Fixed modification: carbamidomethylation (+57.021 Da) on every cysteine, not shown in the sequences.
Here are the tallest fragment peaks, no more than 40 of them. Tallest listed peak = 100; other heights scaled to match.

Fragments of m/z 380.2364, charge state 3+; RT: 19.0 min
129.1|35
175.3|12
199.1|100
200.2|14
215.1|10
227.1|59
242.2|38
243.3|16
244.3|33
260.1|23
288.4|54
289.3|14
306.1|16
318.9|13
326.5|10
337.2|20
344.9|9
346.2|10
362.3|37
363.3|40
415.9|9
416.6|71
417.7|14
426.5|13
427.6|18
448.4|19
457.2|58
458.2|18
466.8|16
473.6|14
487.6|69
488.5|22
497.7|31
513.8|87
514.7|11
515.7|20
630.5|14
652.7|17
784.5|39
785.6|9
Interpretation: ILKPAEAQIR, 99%
Calculated monoisotopic mass: 1137.6870 Da
Mass error: +0.3 ppm
Bond coverage: 7 of 9
Species: Streptomyces lividans
Precursor neutral mass: 1137.687 Da
Residues the ladder does not order: P4-E6
What each peak is: 175.3 (y1) | 227.1 (b4^2 or b2) | 288.4 (y2) | 362.3 (b7^2) | 416.6 (y3) | 417.7 (y3 M+1) | 426.5 (b8^2) | 457.2 (y8^2) | 487.6 (y4) | 488.5 (y4 M+1) | 513.8 (y9^2) | 652.7 (b6) | 784.5 (y7) | 785.6 (y7 M+1)

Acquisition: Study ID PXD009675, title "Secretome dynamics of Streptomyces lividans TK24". Material from Streptomyces lividans TK24 was analysed. The study follows how the secreted proteome of Streptomyces lividans TK24 changes with growth medium and growth phase. Cultures were grown in minimal medium, minimal medium with casamino acids, nutrient broth or phage medium. Culture supernatants were sampled in mid-log, late-log and stationary phase, with biological replicates. The sample: strain: TK24; material: culture supernatant (secretome); medium: minimal medium; time: late-log exponential phase; method: in-solution digestion. The proteins had been digested by trypsin. Fragmentation | CID. Fragment m/z values are accurate only to about 0.5.